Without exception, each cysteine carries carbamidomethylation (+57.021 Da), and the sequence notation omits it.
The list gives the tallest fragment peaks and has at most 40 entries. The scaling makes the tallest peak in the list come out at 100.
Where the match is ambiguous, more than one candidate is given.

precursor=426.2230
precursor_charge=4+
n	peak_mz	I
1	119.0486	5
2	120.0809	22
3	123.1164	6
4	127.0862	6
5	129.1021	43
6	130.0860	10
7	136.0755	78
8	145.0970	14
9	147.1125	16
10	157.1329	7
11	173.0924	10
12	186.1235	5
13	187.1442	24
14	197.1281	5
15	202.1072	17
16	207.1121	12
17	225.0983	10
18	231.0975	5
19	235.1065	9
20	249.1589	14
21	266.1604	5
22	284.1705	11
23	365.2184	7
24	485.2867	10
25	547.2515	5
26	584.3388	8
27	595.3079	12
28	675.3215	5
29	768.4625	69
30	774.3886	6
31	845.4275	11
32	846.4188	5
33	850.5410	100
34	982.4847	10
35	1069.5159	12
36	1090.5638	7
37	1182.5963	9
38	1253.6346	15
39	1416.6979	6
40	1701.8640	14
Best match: ATLYALSHAVNNYHK
Match confidence: confident
Modifications: none | Elemental formula: C77H116N22O22 | Theoretical neutral mass: 1700.8635 Da | Precursor mass error: -0.3 ppm | Bonds covered: 11 of 14 | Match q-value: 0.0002 | Protein match: Apolipoprotein B-100 (APOB, P04114) | Protein's organism: Homo sapiens
Labelled peaks: 136.08 is immonium Y, 129.10 is y1-H2O, 147.11 is y1, 1253.63 is y11, 145.10 is a2, 1701.86 is precursor, 1069.52 is y9, 845.43 is y7, 284.17 is y2, 982.48 is y8, 130.09 is y1-NH3, 173.09 is b2, 1182.60 is y10, 1416.70 is y12, 774.39 is y6, 266.16 is y2-H2O, 675.32 is y5

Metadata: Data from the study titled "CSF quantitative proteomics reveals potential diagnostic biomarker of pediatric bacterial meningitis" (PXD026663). The biological material was derived from Homo sapiens. Conditions of this sample: material: cerebrospinal fluid. Protease for the digest: trypsin. The experiment used Q Exactive as its mass spectrometer. The peak lists were processed by MaxQuant, which moves fragments of known charge to their 1+ m/z.